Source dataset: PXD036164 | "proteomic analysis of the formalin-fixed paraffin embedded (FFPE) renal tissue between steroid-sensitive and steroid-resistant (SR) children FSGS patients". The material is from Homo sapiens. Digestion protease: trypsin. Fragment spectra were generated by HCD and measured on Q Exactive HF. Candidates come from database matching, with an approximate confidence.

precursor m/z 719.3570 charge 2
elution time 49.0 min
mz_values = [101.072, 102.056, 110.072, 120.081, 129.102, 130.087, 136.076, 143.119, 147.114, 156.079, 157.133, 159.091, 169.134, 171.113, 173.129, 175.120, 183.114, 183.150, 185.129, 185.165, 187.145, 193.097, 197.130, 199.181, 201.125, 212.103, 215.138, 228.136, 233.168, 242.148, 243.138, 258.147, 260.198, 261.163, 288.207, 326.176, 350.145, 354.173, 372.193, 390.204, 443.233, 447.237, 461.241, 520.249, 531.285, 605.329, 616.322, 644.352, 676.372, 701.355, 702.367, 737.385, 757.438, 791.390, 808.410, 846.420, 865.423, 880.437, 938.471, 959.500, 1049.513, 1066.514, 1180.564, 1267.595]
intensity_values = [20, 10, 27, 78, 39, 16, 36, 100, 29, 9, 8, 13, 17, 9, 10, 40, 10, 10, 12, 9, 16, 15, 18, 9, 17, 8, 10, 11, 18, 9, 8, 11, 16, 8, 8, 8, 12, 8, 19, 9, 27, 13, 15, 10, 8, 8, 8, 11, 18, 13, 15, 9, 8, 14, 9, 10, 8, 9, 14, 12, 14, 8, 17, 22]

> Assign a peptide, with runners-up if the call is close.
(cam)-ISNQFDWALMR - 85% / other - 15%

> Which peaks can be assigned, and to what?
Imm-Q 101.072 | Imm-F 120.081 | a1 143.119 | Imm-W 159.091 | b1 171.113 | y1 175.120 | b2 258.147 | b3-H2O 354.173 | b3 372.193 | y5 676.372 | y6 791.390 | y7 938.471 | y8-NH3 1049.513 | y8 1066.514 | y9 1180.564 | y10 1267.595

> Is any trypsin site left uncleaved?
Zero.

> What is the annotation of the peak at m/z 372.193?
m/z 372.193 corresponds to b3, i.e. the first 3 residues (ISN), charge 1+.

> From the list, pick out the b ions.
b1, b2 and b3.

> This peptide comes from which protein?
Leucine-rich PPR motif-containing protein, mitochondrial (LRPPRC, P42704), residues 79 to 89.